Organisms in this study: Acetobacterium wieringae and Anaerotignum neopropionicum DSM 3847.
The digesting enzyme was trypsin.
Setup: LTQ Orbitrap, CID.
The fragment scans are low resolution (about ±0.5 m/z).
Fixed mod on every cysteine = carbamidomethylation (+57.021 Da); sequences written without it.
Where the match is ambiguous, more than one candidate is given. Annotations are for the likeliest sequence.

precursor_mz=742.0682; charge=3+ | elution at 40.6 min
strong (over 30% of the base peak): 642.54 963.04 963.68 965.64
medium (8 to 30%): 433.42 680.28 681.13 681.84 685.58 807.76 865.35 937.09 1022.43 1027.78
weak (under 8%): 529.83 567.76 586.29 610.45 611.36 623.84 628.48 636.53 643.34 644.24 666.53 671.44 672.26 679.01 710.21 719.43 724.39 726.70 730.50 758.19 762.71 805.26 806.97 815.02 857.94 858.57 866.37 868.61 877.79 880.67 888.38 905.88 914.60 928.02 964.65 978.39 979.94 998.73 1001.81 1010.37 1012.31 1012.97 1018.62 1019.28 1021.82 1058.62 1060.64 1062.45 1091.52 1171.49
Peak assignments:
- 865.35: y7
- 433.42: y7++
- 978.39: y8
- 1091.52: y9
- 807.76: y14++
- 857.94: y15++
- 914.60: y16++
- 963.04: y17++
- 642.54: y17+++
- 1027.78: y18++
- 685.58: y18+++
- 611.36: b6
- 710.21: b7
- 623.84: b12++
- 680.28: b13++ or y12++
Putative IDs:
1. GIEPITVRPGILLPDEDFDK (prob. 99%)
Mods: none | Error: +1.8 ppm | Share of listed intensity explained: 51% | Measured neutral mass: 2223.183 Da | Order taken from the database: G1-I2, R8-I11, P14-K20